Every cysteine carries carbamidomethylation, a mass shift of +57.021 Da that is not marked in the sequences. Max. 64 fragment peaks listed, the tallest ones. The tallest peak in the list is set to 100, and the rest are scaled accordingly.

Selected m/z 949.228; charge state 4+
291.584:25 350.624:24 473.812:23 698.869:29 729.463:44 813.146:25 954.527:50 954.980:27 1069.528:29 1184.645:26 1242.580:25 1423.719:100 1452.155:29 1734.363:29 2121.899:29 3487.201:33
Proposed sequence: EIDKVLGQAMVETLETQEEVQGYEMVDVKEVVR
How sure: weak
Neutral mass: 3792.883 Da
Annotated peaks:
mz,ion
1423.719,y12
954.527,b9
729.463,y6
698.869,b13-H2O^2+
1069.528,y18^2+
954.980,y16^2+
1184.645,b11

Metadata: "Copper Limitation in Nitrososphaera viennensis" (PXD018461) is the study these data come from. Sampled organism(s): Nitrososphaera viennensis EN76. Sample details: strain: EN76; material: cells; treatment: copper limitation (TETA chelator); time: 13 days; extract: TRIzol protein extract. Peptides were produced with trypsin as the protease. Run on Q Exactive Plus. Processing: isotope clusters collapsed and converted to charge 1; other peaks left as measured.